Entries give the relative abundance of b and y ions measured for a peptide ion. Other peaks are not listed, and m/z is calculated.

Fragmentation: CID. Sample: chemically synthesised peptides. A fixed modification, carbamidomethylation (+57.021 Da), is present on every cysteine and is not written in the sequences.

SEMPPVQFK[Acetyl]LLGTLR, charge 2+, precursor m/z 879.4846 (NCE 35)
705.927 [100] <y12++>,
771.447 [6] <y13++>,
989.614 [4] <y8>,
1117.673 [4] <y9>,
1313.794 [4] <y11>,
446.272 [3] <y4>,
1410.847 [3] <y12>,
559.356 [2] <y5>,
641.296 [2] <b6>,
672.440 [2] <y6>,
769.355 [2] <b7>,
842.546 [2] <y7>,
1312.697 [2] <b11>,
1086.529 [1] <b9>,
1199.613 [1] <b10>

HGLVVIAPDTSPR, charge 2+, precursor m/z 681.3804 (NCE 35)
955.521 [100] <y9>,
856.452 [95] <y8>,
672.331 [82] <y6>,
743.368 [74] <y7>,
506.309 [55] <b5>,
1054.589 [55] <y10>,
407.240 [51] <b4>,
619.393 [51] <b6>,
460.251 [45] <y4>,
308.172 [27] <b3>,
902.509 [27] <b9>,
1167.673 [26] <y11>,
690.430 [24] <b7>,
1224.695 [14] <y12>,
478.264 [11] <y9++>,
195.088 [6] <b2>,
272.172 [3] <y2>,
575.278 [3] <y5>,
1090.589 [2] <b11>,
359.204 [1] <y3>,
1003.557 [1] <b10>

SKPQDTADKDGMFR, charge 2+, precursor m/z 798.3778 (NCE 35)
690.814 [100] <y12++>,
510.249 [15] <y4>,
753.371 [15] <y6>,
754.862 [12] <y13++>,
843.384 [6] <b8>,
1040.483 [6] <y9>,
1086.506 [5] <b10>,
868.398 [4] <y7>,
1155.510 [4] <y10>,
556.273 [3] <b5>,
625.276 [3] <y5>,
642.288 [3] <y11++>,
939.435 [3] <y8>,
1380.621 [3] <y12>,
470.221 [2] <y8++>,
711.322 [2] <b13++>,
728.357 [2] <b7>,
453.228 [1] <y3>,
543.757 [1] <b10++>,
578.259 [1] <y10++>,
1421.637 [1] <b13>

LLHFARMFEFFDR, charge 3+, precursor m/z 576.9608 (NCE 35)
751.854 [100] <y11++>,
683.324 [93] <y10++>,
609.790 [24] <y9++>,
364.234 [17] <b3>,
777.882 [14] <b12++>,
508.779 [7] <b8++>,
511.303 [7] <b4>,
584.283 [7] <y4>,
713.325 [7] <y5>,
175.119 [3] <y1>,
437.214 [3] <y3>,
496.221 [3] <y7++>,
646.834 [3] <b10++>

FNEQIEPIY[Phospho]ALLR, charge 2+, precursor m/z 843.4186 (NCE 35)
925.491 [100] <y7>,
1054.533 [78] <y8>,
632.304 [25] <b5>,
1167.617 [25] <y9>,
761.346 [22] <b6>,
519.220 [9] <b4>,
715.354 [9] <y5>,
712.863 [8] <y11++>,
391.161 [6] <b3>,
472.324 [5] <y4>,
648.342 [4] <y10++>,
971.483 [4] <b8>,
463.249 [3] <y7++>,
769.884 [3] <y12++>,
1214.513 [3] <b9>,
1295.676 [3] <y10>,
1511.718 [3] <b12>,
262.119 [2] <b2>,
288.203 [2] <y2>,
401.287 [2] <y3>,
828.438 [2] <y6>,
1285.550 [2] <b10>,
1398.634 [2] <b11>,
527.770 [1] <y8++>,
1424.719 [1] <y11>

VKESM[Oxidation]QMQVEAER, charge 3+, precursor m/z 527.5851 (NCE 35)
504.241 [100] <y4>,
603.310 [35] <y5>,
677.292 [30] <y11++>,
489.723 [24] <b8++>,
375.199 [22] <y3>,
603.778 [14] <b10++>,
731.368 [14] <y6>,
495.737 [13] <y8++>,
539.257 [13] <b9++>,
425.694 [10] <b7++>,
228.171 [9] <b2>,
357.213 [8] <b3>,
175.119 [7] <y1>,
741.340 [7] <y12++>,
850.380 [7] <b7>,
569.255 [6] <y9++>,
703.818 [6] <b12++>,
612.771 [5] <y10++>,
302.158 [4] <y5++>,
304.162 [4] <y2>,
444.245 [4] <b4>,
639.297 [4] <b11++>,
978.438 [4] <b8>,
252.624 [2] <y4++>,
366.188 [2] <y6++>,
431.708 [2] <y7++>,
719.339 [2] <b6>,
591.281 [1] <b5>